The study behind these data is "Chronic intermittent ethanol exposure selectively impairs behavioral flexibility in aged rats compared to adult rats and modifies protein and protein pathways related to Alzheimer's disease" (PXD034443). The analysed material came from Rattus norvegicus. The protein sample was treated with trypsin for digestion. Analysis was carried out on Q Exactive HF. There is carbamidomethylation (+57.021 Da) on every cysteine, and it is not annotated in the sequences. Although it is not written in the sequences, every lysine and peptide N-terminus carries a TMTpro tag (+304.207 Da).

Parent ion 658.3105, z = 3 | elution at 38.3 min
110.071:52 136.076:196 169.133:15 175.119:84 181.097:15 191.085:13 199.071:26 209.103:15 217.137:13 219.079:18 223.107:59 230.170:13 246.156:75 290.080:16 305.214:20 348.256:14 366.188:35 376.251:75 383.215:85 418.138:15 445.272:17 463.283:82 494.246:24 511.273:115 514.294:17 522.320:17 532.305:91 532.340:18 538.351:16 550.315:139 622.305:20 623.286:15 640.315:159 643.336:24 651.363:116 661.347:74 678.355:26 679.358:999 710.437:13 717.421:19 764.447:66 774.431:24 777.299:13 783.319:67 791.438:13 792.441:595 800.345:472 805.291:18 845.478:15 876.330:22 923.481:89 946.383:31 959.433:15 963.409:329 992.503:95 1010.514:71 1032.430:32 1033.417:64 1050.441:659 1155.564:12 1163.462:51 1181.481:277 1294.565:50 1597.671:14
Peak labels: y1 (175.119), y2 (246.156), y3 (383.215), y4 (511.273), y5 (640.315), y6 (800.345), y7 (963.409), y8 (1050.441), y9 (1181.481), y10 (1294.565), y13 (1597.671), b1 (376.251), b2 (463.283), b3 (550.315), b4 (679.358), b5 (792.441), b6 (923.481), b7 (1010.514), y3-NH3 (366.188), y4-NH3 (494.246), y5-H2O (622.305), y5-NH3 (623.286), y6-NH3 (783.319), y7-NH3 (946.383), y8-H2O (1032.430), y8-NH3 (1033.417), y9-H2O (1163.462), b2-H2O (445.272), b3-H2O (532.305), b4-H2O (661.347), b5-H2O (774.431), b7-H2O (992.503), b8-H2O (1155.564), a1 (348.256), a3 (522.320), a4 (651.363), a5 (764.447), int(MS-CO) (191.085), int(HA) (209.103), int(MS) (219.079), int(CE) (290.080), int(CEQ) (418.138), immonium H (110.071), immonium Y (136.076), whole tag (305.214)
Proposed peptides:
* ASSELMSYCEQHAR - confident, 99%
Mods: only the fixed ones; Molecular formula: C75[13C]7H130N22[15N]2O28S2; Share of listed intensity explained: 94%; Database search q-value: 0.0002; Protein match: Guanine nucleotide-binding protein G(I)/G(S)/G(O) subunit gamma-7 (Gng7, P43425); Location: 31-44; Protein's organism: Rattus norvegicus; Precursor neutral mass: 1971.910 Da; Order not fixed by the main ion series: none